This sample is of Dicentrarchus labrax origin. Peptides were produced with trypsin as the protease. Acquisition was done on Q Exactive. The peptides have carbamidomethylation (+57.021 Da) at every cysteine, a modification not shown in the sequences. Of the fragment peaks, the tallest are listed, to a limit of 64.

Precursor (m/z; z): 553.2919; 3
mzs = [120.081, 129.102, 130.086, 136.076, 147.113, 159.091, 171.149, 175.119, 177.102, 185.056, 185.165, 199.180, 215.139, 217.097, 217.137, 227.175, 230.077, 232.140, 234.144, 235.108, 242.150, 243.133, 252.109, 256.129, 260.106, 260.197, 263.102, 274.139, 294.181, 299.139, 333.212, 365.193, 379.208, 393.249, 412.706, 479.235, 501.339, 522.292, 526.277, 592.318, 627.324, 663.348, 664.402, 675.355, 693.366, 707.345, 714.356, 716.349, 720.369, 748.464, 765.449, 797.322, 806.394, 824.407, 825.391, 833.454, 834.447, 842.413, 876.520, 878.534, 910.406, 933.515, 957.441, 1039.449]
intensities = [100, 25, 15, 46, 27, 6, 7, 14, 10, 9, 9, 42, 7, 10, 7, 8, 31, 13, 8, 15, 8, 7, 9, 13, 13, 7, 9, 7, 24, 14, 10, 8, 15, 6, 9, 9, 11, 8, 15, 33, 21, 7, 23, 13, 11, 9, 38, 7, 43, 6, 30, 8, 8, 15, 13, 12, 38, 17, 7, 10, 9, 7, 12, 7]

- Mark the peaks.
  147.11 [y1], 294.18 [y2], 393.25 [y3], 522.29 [y4], 748.46 [y6], 876.52 [y7], 716.35 [y11^2+], 227.18 [b2], 910.41 [b7], 129.10 [y1-H2O], 130.09 [y1-NH3], 707.35 [y11-H2O^2+], 199.18 [a2], 379.21 [internal-HQL], 120.08 [immonium F]

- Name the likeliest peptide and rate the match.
  IIEECHQLIEVFK
Estimated confidence: 98%
Probable co-eluting peptide: GGHINLTMLGAMQVSK (3+), giving 234.14 [y2], 252.11 [b3], 333.21 [y3], 365.19 [b4], 479.24 [b5], 592.32 [b6], 663.35 [y6], 693.37 [b7], 720.37 [y7], 824.41 [b8], 833.45 [y8]